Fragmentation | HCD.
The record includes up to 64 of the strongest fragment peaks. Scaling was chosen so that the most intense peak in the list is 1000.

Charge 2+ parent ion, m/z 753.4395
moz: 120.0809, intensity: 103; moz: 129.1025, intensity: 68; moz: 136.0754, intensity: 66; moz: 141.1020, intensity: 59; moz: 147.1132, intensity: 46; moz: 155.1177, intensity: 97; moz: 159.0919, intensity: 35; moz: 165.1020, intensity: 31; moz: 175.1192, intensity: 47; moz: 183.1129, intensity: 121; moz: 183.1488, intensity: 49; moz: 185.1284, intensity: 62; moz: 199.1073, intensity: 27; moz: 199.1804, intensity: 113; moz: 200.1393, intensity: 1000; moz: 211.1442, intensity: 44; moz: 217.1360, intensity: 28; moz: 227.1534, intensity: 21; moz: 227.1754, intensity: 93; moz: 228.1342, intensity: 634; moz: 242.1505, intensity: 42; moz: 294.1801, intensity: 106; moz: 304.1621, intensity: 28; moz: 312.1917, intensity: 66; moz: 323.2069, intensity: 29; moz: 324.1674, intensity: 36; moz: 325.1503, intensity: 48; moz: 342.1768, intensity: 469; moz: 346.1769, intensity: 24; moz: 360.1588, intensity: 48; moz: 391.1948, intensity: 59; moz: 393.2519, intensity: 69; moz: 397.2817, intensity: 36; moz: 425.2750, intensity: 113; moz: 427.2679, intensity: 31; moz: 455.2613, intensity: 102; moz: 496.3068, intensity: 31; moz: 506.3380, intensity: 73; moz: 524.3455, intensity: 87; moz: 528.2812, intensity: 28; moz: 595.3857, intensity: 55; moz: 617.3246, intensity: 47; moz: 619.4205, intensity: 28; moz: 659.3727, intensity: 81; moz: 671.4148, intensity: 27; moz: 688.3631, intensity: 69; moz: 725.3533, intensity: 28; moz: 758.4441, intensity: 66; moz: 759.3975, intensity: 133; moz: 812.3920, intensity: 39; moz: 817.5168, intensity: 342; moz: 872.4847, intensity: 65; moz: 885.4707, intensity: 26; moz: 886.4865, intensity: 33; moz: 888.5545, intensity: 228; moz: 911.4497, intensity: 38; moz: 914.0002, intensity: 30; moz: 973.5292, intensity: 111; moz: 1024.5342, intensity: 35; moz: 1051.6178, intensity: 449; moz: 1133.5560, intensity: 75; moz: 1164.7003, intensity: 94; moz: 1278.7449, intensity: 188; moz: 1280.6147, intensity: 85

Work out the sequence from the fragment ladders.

The neutral mass calculated from the precursor m/z 753.4395 and charge 2+ is 1504.864 Da.

With water plus a proton (19.018) as the starting point, the y ladder from the C-terminus reads:
y1 147.1132: +128.0954 = K
y2 294.1801: +147.0669 = F
y3 393.2519: +99.0718 = V
y4 506.3380: +113.0861 = L/I
y5 619.4205: +113.0825 = L/I
y7 817.5168: +198.0963 = a gap that fits P + T (order open)
y8 888.5545: +71.0377 = A
y9 1051.6178: +163.0633 = Y
y10 1164.7003: +113.0825 = L/I
y11 1278.7449: +114.0446 = N
MH+ minus the last y ion: 227.13 = a gap that fits A + R, or L/I + N, or Q + V (order open)

Starting from a proton (1.007), the b series reads from the N-terminus:
b2 228.1342: +227.1269 = a gap that fits A + R, or L/I + N, or Q + V (order open)
b3 342.1768: +114.0426 = N
b4 455.2613: +113.0845 = L/I

Together the steps give [gap 227.1269]NLYA[gap 198.0963]LLVFK, with each open stretch written as its mass. Any L could be I.

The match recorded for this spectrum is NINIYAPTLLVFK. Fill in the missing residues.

The gap of 227.1269 is NI, calculated 227.127.
The gap of 198.0963 is PT, calculated 198.100.
Calculated mass 1504.865 Da; observed 1504.864 Da.

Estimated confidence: 99%
Labelled peaks: 147.1132: y1 | 294.1801: y2 | 393.2519: y3 | 506.3380: y4 | 619.4205: y5 | 817.5168: y7 | 888.5545: y8 | 1051.6178: y9 | 1164.7003: y10 | 1278.7449: y11 | 228.1342: b2 | 342.1768: b3 | 455.2613: b4 | 129.1025: y1-H2O | 324.1674: b3-H2O | 325.1503: b3-NH3 | 200.1393: a2 | 427.2679: a4 | 199.1073: int PT | 312.1917: int PTL | 391.1948: int NIY | 425.2750: int PTLL | 524.3455: int PTLLV | 671.4148: int PTLLVF | 120.0809: imm F | 136.0754: imm Y
Likely co-fragmented peptide: LIFC[+57.0215]TLAALAEER (2+), giving 175.1192: y1 | 227.1754: b2 | 304.1621: y2 | 617.3246: y5 | 688.3631: y6 | 759.3975: y7 | 872.4847: y8 | 973.5292: y9 | 1133.5560: y10